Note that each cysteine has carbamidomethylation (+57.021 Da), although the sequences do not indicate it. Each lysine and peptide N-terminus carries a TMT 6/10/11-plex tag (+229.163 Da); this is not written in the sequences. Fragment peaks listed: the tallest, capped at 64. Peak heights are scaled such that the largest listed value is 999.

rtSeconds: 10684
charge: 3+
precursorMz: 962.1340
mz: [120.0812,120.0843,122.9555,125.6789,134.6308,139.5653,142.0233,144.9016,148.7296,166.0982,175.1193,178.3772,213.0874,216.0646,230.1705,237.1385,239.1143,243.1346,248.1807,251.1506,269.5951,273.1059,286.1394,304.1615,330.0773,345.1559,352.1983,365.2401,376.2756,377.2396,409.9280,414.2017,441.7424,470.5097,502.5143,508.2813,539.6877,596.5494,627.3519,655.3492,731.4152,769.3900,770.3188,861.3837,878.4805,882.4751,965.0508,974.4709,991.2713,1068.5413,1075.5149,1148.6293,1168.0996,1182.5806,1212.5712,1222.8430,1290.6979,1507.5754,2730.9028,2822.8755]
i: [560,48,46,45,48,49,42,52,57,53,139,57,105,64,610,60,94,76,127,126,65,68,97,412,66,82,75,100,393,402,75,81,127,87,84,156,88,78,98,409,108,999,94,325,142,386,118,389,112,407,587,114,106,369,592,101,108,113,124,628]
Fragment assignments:
ion	m/z
y(1) +R	175.12
y(2) +E	304.16
y(6)	861.38
y(7) +L	974.47
y(8) +T	1075.51
y(9) +H	1212.57
b(1) +F	377.24
b(2) +M	508.28
b(3) +F	655.35
b(4) +N	769.39
b(5) +I	882.48
b(7) +AD	1068.54
b(9) +GG	1182.58
a(3)	627.35
int. HT	239.11
int. EL	243.13
int. LH	251.15
int. LHT	352.20
int. NIAD	414.20
imm. F	120.08
intact tag	230.17
Interpretation: FMFNIADGGFTELHTLWQNEER
ID confidence: 99%
Modifications: only the fixed ones | Theoretical neutral mass: 2883.3853 Da | Explained intensity: 64% | Backbone bonds with an ion: 13 of 21 | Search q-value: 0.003 | Neutral mass: 2883.380 Da

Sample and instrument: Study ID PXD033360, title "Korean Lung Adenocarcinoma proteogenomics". The sample was prepared from Homo sapiens. Recorded for this sample: material: lung tissue; clinical group: never-smoker lung adenocarcinoma without EGFR or ALK alteration; extract: tryptic peptides, high-pH reversed-phase fraction, global proteome; fraction: 15. The digest was prepared with trypsin. The instrument was Q Exactive, and the fragmentation method was HCD.